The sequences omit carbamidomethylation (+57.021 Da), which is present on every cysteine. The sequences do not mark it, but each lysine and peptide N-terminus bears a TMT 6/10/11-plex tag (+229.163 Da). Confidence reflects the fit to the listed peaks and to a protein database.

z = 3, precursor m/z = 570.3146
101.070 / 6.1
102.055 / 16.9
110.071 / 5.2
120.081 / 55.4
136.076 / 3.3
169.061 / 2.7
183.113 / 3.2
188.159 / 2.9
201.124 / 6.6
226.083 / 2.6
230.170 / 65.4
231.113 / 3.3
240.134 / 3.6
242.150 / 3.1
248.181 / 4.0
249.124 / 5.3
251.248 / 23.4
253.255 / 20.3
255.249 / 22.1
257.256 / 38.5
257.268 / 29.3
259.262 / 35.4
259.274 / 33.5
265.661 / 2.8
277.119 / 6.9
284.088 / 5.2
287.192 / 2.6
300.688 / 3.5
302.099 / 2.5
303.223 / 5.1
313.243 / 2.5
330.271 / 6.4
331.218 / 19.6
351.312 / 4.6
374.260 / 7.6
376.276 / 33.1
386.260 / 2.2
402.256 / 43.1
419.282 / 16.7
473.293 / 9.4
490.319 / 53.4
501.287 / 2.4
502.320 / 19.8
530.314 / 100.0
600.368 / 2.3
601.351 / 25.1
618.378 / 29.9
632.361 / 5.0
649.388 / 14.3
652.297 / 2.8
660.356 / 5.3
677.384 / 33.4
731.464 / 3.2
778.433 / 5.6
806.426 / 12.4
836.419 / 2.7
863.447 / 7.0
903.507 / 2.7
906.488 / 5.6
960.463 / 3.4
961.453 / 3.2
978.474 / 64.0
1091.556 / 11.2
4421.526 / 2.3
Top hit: TAQFEGDLQNK (firm, 99%)
Elemental formula: C69[13C]8H123N17[15N]2O24
Theoretical neutral mass: 1707.9197 Da
Precursor mass error: +1.3 ppm
Matched intensity: 69%
Backbone bonds with an ion: 10 of 10
Measured neutral mass: 1707.922 Da
Peaks accounted for: {"y1": 376.28, "y2": 490.32, "y3": 618.38, "y4": 731.46, "y6": 903.51, "b1": 331.22, "b2": 402.26, "b3": 530.31, "b4": 677.38, "b5": 806.43, "b6": 863.45, "b7": 978.47, "b8": 1091.56, "y2-17": 473.29, "y3-18": 600.37, "y3-17": 601.35, "b4-17": 660.36, "b7-18": 960.46, "b7-17": 961.45, "a1": 303.22, "a2": 374.26, "a3": 502.32, "a4": 649.39, "a5": 778.43, "internal LQ": 242.15, "internal FE-28": 249.12, "internal FE": 277.12, "internal EGD-18": 284.09, "internal EGD": 302.10, "imm(Q)": 101.07, "imm(E)": 102.06, "imm(F)": 120.08, "whole tag": 230.17}

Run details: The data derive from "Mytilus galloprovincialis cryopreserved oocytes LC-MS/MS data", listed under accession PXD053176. Organism of origin: Mytilus galloprovincialis. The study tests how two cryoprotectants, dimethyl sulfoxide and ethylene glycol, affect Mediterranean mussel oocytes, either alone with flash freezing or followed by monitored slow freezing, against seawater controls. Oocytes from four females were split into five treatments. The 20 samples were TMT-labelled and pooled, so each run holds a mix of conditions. Experimental condition: material: oocytes; multiplexed conditions: seawater control, DMSO 1.5 M, ethylene glycol 1.5 M, each cryoprotectant with flash freezing or monitored slow freezing; fraction: 4. The enzyme used for digestion was trypsin. Acquisition instrument: LTQ Orbitrap Elite.